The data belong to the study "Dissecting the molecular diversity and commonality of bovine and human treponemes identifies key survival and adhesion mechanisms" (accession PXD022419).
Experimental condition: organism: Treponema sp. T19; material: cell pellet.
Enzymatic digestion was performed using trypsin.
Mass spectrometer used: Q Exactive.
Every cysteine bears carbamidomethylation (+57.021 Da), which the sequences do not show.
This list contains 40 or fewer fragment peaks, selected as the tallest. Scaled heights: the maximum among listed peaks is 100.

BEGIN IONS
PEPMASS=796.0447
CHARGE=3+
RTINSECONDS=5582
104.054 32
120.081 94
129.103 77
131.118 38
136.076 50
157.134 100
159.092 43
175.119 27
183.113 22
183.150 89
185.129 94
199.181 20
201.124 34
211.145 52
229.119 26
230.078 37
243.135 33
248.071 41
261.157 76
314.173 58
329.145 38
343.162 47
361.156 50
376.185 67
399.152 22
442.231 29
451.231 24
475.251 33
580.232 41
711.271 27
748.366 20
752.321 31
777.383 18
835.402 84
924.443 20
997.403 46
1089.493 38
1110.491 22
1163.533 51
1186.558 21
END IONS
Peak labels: {"261.157": "y(2)", "376.185": "y(3)", "475.251": "y(4)", "748.366": "y(6)", "835.402": "y(7)", "1163.533": "y(10)", "229.119": "b(2)", "343.162": "b(3)", "442.231": "b(4)", "752.321": "b(6)", "997.403": "b(8)", "1110.491": "b(9)", "129.103": "y(1)-H2O", "201.124": "a(2)", "329.145": "internal DNV", "361.156": "internal NVM[Oxidation]", "104.054": "imm. M", "136.076": "imm. Y"}
Shortlist:
  LDNVM[Oxidation]YMNIINDVSCLVDNK (0.80)
  LDNVMYM[Oxidation]NIINDVSCLVDNK (0.15)
Localization is not certain.
Neutral mass: 2385.112 Da